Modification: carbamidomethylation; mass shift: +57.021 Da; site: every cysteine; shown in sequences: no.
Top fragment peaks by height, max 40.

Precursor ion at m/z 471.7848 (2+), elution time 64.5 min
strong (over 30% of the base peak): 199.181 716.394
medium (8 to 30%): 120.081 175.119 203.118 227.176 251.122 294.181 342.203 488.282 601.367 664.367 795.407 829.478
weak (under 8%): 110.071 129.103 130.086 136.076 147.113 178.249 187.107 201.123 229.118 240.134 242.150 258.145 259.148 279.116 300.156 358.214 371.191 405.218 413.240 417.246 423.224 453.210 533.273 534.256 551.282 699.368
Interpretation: LLDLALER
P(correct): 99%
Lower-ranked matches: none
PTMs: none | Chemical formula: C42H75N11O13 | Calculated monoisotopic mass: 941.5546 Da | Cleavages seen: 6 of 7 | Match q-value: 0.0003
Peak annotations:
mz,ion
175.119,y1
417.246,y3
488.282,y4
601.367,y5
716.394,y6
829.478,y7
227.176,b2
342.203,b3
699.368,y6-NH3
199.181,a2
201.123,internal LD-CO
229.118,internal LD
300.156,internal DLA
413.240,internal LDLA
Probably co-isolated: FMLQEFK/2 at m/z 471.74, with y1 147.113, b2 279.116, y2 294.181, y3 423.224, y4 551.282, y5 664.367, y6 795.407

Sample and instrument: The sample was taken from Moorella thermoacetica ATCC 39073. Sample conditions: strain: ATCC 39073. Protease: trypsin. Run on Orbitrap Fusion Lumos, fragmented with HCD.